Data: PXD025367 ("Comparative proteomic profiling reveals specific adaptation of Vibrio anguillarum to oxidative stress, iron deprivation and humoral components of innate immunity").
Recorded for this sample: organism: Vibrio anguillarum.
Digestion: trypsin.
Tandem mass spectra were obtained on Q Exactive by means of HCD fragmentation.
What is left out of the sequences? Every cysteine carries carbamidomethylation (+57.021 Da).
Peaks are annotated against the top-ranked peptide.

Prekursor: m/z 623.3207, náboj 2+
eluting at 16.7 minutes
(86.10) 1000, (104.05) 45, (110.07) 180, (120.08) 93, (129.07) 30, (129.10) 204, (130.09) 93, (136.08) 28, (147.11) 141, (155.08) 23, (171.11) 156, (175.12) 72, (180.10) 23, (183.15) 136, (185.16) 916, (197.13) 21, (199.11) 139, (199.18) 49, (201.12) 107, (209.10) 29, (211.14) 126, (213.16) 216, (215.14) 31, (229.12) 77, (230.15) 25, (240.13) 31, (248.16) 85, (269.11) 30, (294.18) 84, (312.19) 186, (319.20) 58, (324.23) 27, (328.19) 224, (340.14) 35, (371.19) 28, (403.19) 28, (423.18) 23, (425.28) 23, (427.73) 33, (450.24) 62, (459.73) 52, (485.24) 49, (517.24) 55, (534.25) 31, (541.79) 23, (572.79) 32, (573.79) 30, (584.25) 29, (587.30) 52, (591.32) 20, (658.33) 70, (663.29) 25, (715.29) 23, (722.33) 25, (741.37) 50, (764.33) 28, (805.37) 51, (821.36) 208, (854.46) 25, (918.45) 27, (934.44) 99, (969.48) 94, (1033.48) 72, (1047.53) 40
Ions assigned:
- 86.10: imm L/I
- 185.16: a2
- 328.19: b3
- 213.16: b2
- 129.10: y1-H2O
- 110.07: imm H
- 147.11: y1
- 201.12: internal ID-CO
- 969.48: y9-CH4SO
- 130.09: y1-NH3
- 248.16: y2
- 229.12: internal ID
- 1033.48: y9
- 658.33: y6
- 450.24: y4
- 319.20: y3
- 517.24: y9++
- 459.73: y8++
- 587.30: y5
- 805.37: y7
- 741.37: y7-CH4SO
- 485.24: y9-CH4SO++
- 104.05: imm M
- 340.14: internal AHM
- 427.73: y8-CH4SO++
- 573.79: y10++
- 269.11: internal HM
- 209.10: internal AH
- 403.19: y7++
- 371.19: y7-CH4SO++
- 918.45: y8
- 230.15: y2-H2O
- 854.46: y8-CH4SO
- 541.79: y10-CH4SO++
- 591.32: precursor-CH4SO++
Likeliest peptide: VIDLM(ox)AHMATK (almost certain, 99%)
Modified residues: oxidation on M5 | Molecular formula: C53H92N14O16S2 | Error: +0.9 ppm | Backbone bonds with an ion: 10 of 10 | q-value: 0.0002 | Precursor neutral mass: 1244.627 Da